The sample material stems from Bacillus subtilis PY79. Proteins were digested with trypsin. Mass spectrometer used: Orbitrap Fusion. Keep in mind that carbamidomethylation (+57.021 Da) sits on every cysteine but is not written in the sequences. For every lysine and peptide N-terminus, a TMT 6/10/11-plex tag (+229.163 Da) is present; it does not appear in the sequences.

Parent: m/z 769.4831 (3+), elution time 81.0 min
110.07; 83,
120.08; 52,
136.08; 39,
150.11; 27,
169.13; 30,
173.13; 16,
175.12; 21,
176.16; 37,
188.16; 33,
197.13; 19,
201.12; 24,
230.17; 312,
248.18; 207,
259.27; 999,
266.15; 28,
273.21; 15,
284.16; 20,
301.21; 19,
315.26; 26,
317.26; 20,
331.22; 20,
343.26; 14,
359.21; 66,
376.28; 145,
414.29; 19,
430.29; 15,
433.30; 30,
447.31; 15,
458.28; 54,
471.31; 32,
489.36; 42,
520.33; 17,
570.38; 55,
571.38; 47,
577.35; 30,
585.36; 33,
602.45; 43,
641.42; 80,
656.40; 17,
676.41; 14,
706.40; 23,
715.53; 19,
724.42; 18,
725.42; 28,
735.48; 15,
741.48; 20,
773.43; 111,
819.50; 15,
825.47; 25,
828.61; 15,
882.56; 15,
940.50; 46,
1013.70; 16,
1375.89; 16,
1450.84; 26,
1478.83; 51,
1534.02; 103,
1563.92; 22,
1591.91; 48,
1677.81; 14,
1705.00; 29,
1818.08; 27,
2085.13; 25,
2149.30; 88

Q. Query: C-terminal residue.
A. K, that is, lysine.

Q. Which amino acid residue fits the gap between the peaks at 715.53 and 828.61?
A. Taking the difference yields 113.08, in agreement with leucine or isoleucine (L/I), residue mass 113.08.

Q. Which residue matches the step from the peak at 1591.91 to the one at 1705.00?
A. It works out to 113.09, which fits leucine or isoleucine (L/I) (residue mass 113.08).

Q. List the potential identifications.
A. EVLSDYKGQLILIK [high, 99%]

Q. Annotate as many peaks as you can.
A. 376.28 = y1; 489.36 = y2; 602.45 = y3; 715.53 = y4; 828.61 = y5; 1013.70 = y7; 1534.02 = y9; 359.21 = b1; 458.28 = b2; 773.43 = b5; 1478.83 = b9; 1591.91 = b10; 1705.00 = b11; 1818.08 = b12; 331.22 = a1; 430.29 = a2; 1450.84 = a9; 1563.92 = a10; 136.08 = imm. Y; 230.17 = tag ion

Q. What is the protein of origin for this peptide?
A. Ribosomal RNA small subunit methyltransferase H (rsmH, Q07876), residues 63 to 76.

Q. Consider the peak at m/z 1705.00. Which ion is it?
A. m/z 1705.00, ion b11, the first 11 residues (EVLSDYKGQLI), charge 1+.

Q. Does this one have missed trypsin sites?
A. 1, after K7.